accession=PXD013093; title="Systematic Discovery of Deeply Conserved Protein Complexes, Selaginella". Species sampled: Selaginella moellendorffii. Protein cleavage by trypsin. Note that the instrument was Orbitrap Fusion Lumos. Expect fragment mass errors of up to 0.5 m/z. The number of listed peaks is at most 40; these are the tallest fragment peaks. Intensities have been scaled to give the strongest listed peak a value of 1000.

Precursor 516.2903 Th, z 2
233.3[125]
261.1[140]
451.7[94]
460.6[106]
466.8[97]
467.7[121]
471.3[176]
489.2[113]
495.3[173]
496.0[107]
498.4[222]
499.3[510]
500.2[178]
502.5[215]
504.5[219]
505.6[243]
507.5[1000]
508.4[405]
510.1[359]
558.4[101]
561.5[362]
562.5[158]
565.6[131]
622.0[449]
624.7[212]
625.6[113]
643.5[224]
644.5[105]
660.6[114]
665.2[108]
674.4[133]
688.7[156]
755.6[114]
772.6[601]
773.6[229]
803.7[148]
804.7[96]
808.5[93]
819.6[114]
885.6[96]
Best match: LDEISSVLR (prob. 98%)
PTMs: none
Formula: C44H78N12O16
Monoisotopic mass: 1030.5659 Da
Explained intensity: 26%
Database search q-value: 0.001
What each peak is:
b4 471.3
precursor-H2O++ 507.5
b5 558.4
y5 561.5
y5 M+1 562.5
y6 674.4
y7 803.7
y7 M+1 804.7